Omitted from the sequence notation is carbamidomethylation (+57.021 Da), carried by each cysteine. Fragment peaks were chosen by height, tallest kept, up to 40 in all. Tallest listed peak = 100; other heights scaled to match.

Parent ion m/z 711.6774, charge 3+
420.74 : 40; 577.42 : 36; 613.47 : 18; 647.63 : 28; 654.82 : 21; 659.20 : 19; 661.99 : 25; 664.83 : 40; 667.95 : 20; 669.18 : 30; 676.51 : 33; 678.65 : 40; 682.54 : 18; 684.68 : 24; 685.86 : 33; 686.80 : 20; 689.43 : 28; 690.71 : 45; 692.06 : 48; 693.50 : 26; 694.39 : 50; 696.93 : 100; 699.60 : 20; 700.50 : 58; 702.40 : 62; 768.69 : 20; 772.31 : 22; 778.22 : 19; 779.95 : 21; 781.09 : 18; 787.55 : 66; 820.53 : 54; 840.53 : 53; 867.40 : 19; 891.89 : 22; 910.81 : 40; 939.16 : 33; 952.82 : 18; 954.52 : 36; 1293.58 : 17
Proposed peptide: ALNQYGMSDPSEPSEPVALK - probable
Chemical formula: C92H145N23O33S; Mass error: +0.4 ppm; Bonds covered: 4 of 19; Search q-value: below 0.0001; Protein: Myomesin-3 (Myom3, A2ABU4); Protein positions: 578-597; Order not fixed by the main ion series: A1-Y5, G6-M7, S8-D9, P10-E12, P13-K20
Fragment ions: y8 at 840.53, y8²⁺ at 420.74, y11²⁺ at 577.42, y13²⁺ at 678.65, y15²⁺ at 772.31, b7 at 778.22, b12 at 1293.58, b12²⁺ at 647.63

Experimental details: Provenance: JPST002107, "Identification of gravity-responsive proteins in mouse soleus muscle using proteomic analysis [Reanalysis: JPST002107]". The biological material was derived from Mus musculus. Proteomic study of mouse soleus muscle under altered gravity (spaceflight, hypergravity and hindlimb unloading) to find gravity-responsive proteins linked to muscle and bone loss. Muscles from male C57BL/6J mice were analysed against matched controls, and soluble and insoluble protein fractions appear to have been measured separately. Experimental condition: strain: C57BL/6J; material: soleus muscle; treatment: hypergravity. The peptides result from digestion with trypsin. MS/MS acquired on LTQ Orbitrap Elite. Fragment masses are of low resolution, good to about 0.5 m/z.